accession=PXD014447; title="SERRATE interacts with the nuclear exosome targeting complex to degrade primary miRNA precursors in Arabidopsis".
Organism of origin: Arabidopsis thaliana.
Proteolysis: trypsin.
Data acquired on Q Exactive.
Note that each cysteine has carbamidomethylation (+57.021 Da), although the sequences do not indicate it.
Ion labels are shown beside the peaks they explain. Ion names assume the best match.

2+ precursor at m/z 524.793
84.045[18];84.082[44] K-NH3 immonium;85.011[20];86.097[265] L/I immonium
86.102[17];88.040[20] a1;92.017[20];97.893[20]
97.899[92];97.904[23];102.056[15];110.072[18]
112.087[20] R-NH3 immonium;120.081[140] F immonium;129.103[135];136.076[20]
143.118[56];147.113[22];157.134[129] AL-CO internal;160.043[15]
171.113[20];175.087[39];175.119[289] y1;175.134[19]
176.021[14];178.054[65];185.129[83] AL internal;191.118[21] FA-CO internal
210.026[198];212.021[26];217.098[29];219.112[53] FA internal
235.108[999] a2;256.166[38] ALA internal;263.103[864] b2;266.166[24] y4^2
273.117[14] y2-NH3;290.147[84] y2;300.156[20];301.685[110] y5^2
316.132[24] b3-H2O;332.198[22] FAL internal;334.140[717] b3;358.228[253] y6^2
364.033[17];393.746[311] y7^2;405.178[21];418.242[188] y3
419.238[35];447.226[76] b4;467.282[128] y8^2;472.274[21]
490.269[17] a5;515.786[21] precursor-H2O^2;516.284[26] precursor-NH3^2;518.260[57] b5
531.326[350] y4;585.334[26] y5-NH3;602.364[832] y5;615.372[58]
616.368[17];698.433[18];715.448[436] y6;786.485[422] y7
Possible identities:
  DFALALKDR: 99%
PTMs: none
Elemental formula: C47H77N13O14
Share of listed intensity explained: 86%
Backbone bonds with an ion: 8 of 8
Order not shown by the fragments: none